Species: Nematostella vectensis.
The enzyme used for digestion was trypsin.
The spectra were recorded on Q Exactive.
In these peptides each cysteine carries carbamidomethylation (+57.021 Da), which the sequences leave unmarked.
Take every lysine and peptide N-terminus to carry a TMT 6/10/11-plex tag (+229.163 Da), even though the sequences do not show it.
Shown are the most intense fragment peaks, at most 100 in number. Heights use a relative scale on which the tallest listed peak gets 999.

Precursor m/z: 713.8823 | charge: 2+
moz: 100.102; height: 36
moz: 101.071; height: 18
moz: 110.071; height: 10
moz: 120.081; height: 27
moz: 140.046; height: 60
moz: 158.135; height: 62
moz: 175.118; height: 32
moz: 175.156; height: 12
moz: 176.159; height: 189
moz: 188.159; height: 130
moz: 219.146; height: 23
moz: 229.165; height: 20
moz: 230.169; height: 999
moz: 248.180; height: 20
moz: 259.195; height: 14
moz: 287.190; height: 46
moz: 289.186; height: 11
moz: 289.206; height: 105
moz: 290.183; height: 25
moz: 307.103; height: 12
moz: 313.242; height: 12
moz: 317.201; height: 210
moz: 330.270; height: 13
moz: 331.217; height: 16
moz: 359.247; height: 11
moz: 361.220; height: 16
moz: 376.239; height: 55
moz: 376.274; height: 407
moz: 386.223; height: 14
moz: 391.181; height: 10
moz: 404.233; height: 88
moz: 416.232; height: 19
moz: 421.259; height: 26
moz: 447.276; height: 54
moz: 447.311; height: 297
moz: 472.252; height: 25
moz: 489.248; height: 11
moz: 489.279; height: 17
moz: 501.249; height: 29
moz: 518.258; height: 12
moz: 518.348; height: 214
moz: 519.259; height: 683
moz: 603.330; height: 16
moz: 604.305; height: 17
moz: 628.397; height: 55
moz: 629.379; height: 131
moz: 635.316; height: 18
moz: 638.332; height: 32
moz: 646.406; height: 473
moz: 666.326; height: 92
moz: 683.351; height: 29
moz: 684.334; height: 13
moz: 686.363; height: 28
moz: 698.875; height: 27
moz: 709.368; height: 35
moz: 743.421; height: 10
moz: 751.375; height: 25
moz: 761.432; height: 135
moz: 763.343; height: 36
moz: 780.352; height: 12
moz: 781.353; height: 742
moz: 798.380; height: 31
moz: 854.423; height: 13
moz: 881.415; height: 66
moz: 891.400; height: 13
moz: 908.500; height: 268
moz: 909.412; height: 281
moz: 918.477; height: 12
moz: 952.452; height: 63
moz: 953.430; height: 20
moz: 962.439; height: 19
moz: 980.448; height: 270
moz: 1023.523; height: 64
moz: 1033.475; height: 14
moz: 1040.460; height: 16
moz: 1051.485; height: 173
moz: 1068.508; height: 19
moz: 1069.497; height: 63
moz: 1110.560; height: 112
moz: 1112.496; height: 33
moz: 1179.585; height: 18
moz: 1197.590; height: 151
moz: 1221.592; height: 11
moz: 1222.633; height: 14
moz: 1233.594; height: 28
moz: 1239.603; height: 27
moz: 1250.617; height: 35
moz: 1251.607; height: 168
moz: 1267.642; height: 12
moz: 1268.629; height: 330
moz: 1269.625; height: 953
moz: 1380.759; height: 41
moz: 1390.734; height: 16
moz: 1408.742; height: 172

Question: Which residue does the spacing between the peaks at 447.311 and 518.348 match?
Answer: The gap is 71.037, which matches alanine (A), residue mass 71.037.

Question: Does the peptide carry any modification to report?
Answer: No, none.

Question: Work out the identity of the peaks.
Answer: 376.274 [y1] | 447.311 [y2] | 518.348 [y3] | 646.406 [y4] | 761.432 [y5] | 908.500 [y6] | 1023.523 [y7] | 1110.560 [y8] | 317.201 [b1] | 404.233 [b2] | 519.259 [b3] | 666.326 [b4] | 781.353 [b5] | 909.412 [b6] | 980.448 [b7] | 1051.485 [b8] | 359.247 [y1-NH3] | 628.397 [y4-H2O] | 629.379 [y4-NH3] | 743.421 [y5-H2O] | 386.223 [b2-H2O] | 501.249 [b3-H2O] | 763.343 [b5-H2O] | 891.400 [b6-H2O] | 962.439 [b7-H2O] | 1033.475 [b8-H2O] | 289.206 [a1] | 376.239 [a2] | 638.332 [a4] | 881.415 [a6] | 952.452 [a7] | 101.071 [Imm-Q] | 120.081 [Imm-F] | 230.169 [whole tag]

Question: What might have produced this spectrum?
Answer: SSDFDQAAK
Probability: 0.99

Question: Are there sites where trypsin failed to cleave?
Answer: No site was missed.

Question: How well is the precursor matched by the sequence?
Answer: The mass error is -0.4 ppm, as the calculated m/z is 713.8826.

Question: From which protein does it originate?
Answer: Uncharacterized protein (NEMVEDRAFT_v1g202784, A7RVK8), residues 244 to 252.

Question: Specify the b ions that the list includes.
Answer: b1, b2, b3, b4, b5, b6, b7 and b8.